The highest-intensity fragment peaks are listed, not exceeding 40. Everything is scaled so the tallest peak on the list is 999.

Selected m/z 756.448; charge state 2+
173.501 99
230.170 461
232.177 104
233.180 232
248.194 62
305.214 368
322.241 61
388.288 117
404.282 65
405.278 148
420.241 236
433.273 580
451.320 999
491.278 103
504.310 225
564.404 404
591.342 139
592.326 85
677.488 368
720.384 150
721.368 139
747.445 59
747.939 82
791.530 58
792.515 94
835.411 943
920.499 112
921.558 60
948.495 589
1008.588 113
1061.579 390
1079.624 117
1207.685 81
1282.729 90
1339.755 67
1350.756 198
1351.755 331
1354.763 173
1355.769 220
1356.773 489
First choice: [TMTpro]-DATENLIK[TMTpro]
Posterior probability: 99%
Next best: none
Mods: a TMTpro tag on the N-terminus and a TMTpro tag on K8; Molecular formula: C54[13C]14H116N12[15N]4O21; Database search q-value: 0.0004; Protein: Testis expressed gene 10 (Predicted) (Tex10, A6KJF4); Protein positions: 497-504
Assigned peaks:
whole tag 305.214
b_1 420.241
y_1 451.320
b_2 491.278
y_2 564.404
b_3 592.326
y_3 677.488
b_4 721.368
precursor-18^2 747.445
precursor-17^2 747.939
y_4 791.530
b_5 835.411
a_6 920.499
b_6 948.495
b_7 1061.579

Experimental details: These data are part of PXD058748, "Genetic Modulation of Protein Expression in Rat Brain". Origin (species): Rattus norvegicus. Conditions of this sample: material: whole brain. Digestion of the proteins employed trypsin. For these measurements the instrument was Orbitrap Fusion and fragmentation was done by HCD.